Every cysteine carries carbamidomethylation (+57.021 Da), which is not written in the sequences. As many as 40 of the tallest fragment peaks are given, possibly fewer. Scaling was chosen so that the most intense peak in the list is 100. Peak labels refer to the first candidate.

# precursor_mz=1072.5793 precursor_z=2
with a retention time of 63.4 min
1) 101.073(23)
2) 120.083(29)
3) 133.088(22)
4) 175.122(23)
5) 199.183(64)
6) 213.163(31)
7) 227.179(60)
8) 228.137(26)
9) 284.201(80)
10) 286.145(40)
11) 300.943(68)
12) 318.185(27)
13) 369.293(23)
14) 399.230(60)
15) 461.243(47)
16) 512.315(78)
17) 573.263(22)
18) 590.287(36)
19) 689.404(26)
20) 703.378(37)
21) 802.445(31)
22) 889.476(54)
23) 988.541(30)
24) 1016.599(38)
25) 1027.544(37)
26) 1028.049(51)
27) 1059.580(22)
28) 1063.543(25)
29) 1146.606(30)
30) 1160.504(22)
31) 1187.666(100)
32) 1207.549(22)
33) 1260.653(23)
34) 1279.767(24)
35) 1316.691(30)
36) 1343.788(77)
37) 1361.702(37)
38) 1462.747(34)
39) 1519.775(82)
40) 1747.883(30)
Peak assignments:
889.476: y8-NH3
1279.767: y12-CH4SO
1063.543: parent-H2O(2+)
Peptide matches:
#1 TVQDEVEPLVQALVIEM[+15.9949]SK | 0.60
Measured neutral mass: 2143.144 Da

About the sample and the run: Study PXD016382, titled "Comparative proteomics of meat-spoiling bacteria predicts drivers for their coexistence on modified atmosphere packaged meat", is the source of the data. Sample conditions: material: bacterial cells; medium: meat simulation medium; time: exponential growth phase. Cleavage enzyme: trypsin. Instrument = Q Exactive HF-X; fragmentation = HCD.